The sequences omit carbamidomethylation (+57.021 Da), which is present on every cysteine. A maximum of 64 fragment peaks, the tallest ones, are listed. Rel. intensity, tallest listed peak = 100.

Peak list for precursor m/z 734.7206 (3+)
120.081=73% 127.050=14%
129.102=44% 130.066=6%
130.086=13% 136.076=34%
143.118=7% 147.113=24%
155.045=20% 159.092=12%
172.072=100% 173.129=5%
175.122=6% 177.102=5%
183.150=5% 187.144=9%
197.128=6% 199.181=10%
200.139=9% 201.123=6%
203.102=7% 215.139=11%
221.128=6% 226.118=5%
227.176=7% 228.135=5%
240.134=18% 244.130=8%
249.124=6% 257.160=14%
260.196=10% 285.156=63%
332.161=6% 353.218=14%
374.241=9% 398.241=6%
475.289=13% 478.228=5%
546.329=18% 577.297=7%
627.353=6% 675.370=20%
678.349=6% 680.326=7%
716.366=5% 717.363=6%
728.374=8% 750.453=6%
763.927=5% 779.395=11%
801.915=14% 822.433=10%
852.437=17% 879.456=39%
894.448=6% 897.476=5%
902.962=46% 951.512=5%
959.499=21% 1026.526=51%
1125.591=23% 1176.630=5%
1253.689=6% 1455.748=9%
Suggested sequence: GNLLTTFSDKVFGFEATNLK (confidence 99%)
Chemical formula: C101H156N24O31
Calculated monoisotopic mass: 2201.1368 Da
Precursor error: +1.4 ppm
Matched intensity: 79%
Backbone bonds with an ion: 17 of 19
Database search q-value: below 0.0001
Source protein: LRRCT domain-containing protein (A0A8P4KES8)
Residues the ladder does not order: G1-N2, S8-D9
Marked peaks:
147.113 y1
260.196 y2
374.241 y3
475.289 y4
546.329 y5
675.370 y6
822.433 y7
879.456 y8
1026.526 y9
1125.591 y10
1253.689 y11
627.353 y11²⁺
1455.748 y13
728.374 y13²⁺
801.915 y14²⁺
852.437 y15²⁺
902.962 y16²⁺
959.499 y17²⁺
172.072 b2
285.156 b3
398.241 b4
1176.630 b11
129.102 y1-H2O
130.086 y1-NH3
894.448 y16-NH3²⁺
155.045 b2-NH3
257.160 a3
187.144 internal LT-CO
197.128 internal LT-H2O
199.181 internal LL-CO
200.139 internal NL-CO
203.102 internal TT
215.139 internal LT
221.128 internal TF-CO
227.176 internal LL
228.135 internal NL
244.130 internal DK
249.124 internal TF
478.228 internal FSDK
120.081 immonium F

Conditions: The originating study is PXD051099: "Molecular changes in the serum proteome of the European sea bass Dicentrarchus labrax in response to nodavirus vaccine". The specimen is from Dicentrarchus labrax. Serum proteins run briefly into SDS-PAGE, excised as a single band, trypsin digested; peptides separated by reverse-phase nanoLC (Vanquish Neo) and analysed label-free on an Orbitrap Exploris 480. Sample conditions: material: blood serum. Protease used: trypsin. The data come from Orbitrap Exploris 480.